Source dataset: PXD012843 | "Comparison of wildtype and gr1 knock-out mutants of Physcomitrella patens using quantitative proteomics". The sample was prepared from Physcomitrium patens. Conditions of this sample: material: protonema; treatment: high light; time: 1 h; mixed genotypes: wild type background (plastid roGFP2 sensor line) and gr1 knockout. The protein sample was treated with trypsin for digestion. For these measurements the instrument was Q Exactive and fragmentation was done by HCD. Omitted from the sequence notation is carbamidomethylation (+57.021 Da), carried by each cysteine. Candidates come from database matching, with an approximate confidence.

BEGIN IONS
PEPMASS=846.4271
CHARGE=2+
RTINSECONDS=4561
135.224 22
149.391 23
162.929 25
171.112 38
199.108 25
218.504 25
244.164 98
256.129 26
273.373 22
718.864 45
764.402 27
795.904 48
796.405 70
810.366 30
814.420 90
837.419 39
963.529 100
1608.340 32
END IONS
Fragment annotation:
171.112 → a2
199.108 → b2
244.164 → y2
256.129 → b3
718.864 → y15^2
795.904 → y17^2
796.405 → y17^2 M+1
814.420 → p-CH4SO^2
837.419 → p-H2O^2
963.529 → y10
Potential peptides:
1) TPGPGTAM[Oxidation]PQAPAGPTPK (confidence 90%)
Molecular formula: C73H118N20O24S
Precursor error: +2.8 ppm
Intensity explained: 74%
Bonds covered: 5 of 17
Measured neutral mass: 1690.840 Da
Residues whose order the peaks leave open: P4-M8, P9-T16, P17-K18